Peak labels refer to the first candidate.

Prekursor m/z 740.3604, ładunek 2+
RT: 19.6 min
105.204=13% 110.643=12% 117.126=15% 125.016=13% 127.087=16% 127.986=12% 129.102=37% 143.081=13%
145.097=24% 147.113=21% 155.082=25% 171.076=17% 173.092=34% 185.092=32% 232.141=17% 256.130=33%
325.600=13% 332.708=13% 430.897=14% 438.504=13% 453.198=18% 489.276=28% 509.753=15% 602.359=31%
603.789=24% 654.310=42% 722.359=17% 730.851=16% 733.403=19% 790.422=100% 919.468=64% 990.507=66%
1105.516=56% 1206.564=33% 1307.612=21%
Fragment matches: 232.141 y2 +GR, 489.276 y4 +KE, 602.359 y5 +I, 733.403 y6 +M, 790.422 y7 +G, 919.468 y8 +E, 990.507 y9 +A, 1105.516 y10 +D, 1206.564 y11 +T, 603.789 y11^2, 1307.612 y12 +T, 654.310 y12^2, 173.092 b2 +AT, 155.082 b2-H2O, 256.130 b3-H2O, 145.097 a2
ID: ATTTDAEGMIKEGR (confidence 99%)
Mods: none | Monoisotopic mass: 1478.7035 Da | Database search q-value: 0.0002 | Protein: Probable transaldolase (tal, B0MBN2) | Location: 60-73 | Precursor neutral mass: 1478.706 Da

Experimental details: The study covers Anaerostipes caccae and Pseudoramibacter alactolyticus. Experimental condition: material: cells; time: mid-exponential phase. Digestion of the proteins employed trypsin. Acquired on Q Exactive with HCD.